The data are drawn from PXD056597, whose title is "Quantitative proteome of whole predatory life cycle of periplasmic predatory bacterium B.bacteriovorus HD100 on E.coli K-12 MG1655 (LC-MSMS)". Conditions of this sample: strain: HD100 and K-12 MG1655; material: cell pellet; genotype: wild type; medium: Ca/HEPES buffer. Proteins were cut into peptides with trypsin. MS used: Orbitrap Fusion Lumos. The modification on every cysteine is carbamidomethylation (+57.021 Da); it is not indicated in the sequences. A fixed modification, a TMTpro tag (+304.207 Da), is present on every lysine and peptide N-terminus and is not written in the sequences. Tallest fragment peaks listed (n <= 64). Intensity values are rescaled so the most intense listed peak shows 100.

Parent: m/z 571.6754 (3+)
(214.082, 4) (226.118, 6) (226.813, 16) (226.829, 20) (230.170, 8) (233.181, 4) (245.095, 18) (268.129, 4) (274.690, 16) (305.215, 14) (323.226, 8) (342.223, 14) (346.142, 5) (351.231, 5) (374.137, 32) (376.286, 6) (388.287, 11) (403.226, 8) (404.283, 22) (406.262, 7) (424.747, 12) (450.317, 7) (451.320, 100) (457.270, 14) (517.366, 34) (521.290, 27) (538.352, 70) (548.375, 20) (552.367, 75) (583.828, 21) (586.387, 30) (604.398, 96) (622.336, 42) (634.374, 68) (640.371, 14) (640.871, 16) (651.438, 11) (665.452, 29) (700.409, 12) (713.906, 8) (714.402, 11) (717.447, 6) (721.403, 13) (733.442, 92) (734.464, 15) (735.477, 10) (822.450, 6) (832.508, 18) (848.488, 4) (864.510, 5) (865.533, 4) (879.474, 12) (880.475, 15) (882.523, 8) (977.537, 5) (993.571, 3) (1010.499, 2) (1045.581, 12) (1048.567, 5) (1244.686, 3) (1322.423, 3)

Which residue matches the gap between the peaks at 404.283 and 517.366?
The gap equals 113.083 and corresponds to leucine or isoleucine (L/I), which has a residue mass of 113.084.

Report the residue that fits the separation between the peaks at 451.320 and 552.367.
Gap: 101.047 | Match: threonine (T) | Residue mass: 101.048

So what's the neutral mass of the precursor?
It is 1712.004 Da, since (m/z − 1.00728) × 3 gives that value.

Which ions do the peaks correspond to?
- 451.320: y1
- 552.367: y2
- 665.452: y3
- 865.533: y5
- 404.283: b1
- 517.366: b2
- 604.398: b3
- 848.488: b5
- 977.537: b6
- 1048.567: b7
- 586.387: b3-H2O
- 1244.686: b9-H2O
- 376.286: a1
- 374.137: int. PM[+15.9949]E
- 305.215: intact tag

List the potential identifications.
1. VISPM[+15.9949]EAITK (0.99)

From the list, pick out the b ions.
b1, b2, b3, b5, b6 and b7.